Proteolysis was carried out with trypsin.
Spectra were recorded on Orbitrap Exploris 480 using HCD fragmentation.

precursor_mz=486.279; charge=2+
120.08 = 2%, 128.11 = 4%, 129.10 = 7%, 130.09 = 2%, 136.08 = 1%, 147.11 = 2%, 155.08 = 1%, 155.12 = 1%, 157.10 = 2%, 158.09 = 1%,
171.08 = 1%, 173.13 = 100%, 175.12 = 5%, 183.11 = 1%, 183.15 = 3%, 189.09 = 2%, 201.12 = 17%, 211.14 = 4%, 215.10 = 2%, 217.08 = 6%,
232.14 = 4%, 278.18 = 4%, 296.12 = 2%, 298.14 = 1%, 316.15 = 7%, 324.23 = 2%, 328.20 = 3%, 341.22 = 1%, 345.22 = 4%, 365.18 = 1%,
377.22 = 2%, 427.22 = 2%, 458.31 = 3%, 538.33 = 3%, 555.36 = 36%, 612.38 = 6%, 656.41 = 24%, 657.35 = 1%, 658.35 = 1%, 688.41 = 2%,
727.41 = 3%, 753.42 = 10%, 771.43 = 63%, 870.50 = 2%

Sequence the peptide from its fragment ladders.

Precursor neutral mass is 970.543 Da (m/z 486.279, charge state 2+).

From a start of water plus a proton (19.018), the y ions read from the C-terminal end:
y1 175.12: +156.10 = R
y2 232.14: +57.02 = G
y3 345.22: +113.08 = L/I
y4 458.31: +113.09 = L/I
y5 555.36: +97.05 = P
y6 656.41: +101.05 = T
y7 771.43: +115.02 = D
y8 870.50: +99.07 = V
End of the y ladder to MH+: 101.05 = T

The b ions, taken from the N-terminus, build up from a proton (1.007):
b2 201.12: +200.11 = possibly L/I + S, or T + V
b3 316.15: +115.03 = D

Result: TVDTPILGR, 970.545 Da (calculated). The mass differences alone cannot distinguish L from I.

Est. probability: 99%
Assigned peaks: y1 +R 175.12; y2 +G 232.14; y3 +L 345.22; y4 +I 458.31; y5 +P 555.36; y5++ 278.18; y6 +T 656.41; y7 +D 771.43; y8 +V 870.50; b2 +TV 201.12; b3 +D 316.15; y1-NH3 158.09; y3-NH3 328.20; y5-NH3 538.33; y7-H2O 753.42; y7-H2O++ 377.22; b2-H2O 183.11; b3-H2O 298.14; a2 173.13; int. PI-CO 183.15; int. DT-CO 189.09; int. PI 211.14; int. VD 215.10; int. DT 217.08; int. PIL 324.23; int. DTPI 427.22